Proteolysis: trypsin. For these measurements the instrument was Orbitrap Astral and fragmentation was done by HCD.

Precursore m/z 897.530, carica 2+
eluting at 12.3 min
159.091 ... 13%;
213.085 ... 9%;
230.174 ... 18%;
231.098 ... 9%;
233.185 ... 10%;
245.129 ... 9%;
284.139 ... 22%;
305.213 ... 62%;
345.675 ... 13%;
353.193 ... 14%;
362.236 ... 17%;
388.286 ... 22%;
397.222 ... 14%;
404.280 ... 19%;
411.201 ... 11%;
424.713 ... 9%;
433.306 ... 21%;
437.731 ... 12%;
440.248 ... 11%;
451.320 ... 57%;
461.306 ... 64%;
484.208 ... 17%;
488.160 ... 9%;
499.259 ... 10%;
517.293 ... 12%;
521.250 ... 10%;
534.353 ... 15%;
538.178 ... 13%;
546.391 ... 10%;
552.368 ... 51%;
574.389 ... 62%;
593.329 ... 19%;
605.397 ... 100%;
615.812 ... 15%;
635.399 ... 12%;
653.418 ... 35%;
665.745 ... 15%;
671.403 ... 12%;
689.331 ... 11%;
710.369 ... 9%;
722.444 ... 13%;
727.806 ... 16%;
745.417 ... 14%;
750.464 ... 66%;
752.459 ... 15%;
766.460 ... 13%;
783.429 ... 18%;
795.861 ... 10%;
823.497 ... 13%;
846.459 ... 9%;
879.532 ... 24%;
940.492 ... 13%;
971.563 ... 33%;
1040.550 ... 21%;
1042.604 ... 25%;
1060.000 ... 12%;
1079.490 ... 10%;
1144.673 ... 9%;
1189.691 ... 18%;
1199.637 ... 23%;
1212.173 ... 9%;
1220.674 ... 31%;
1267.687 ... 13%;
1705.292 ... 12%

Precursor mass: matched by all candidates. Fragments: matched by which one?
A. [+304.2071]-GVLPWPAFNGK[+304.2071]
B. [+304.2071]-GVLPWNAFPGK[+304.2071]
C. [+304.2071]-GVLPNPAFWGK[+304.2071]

(B)
The matched b and y ions number 5 for A, 11 for B and 5 for C.

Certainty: 0.99
Fragment assignments: imm(W) 159.091; whole tag 305.213; b1 362.236; LPW internal 397.222; a2 433.306; y1 451.320; b2 461.306; a3 546.391; b3 574.389; y3 605.397; b4-H2O 653.418; y4 752.459; y5 823.497; b6 971.563; b7 1042.604; b8 1189.691; y8 1220.674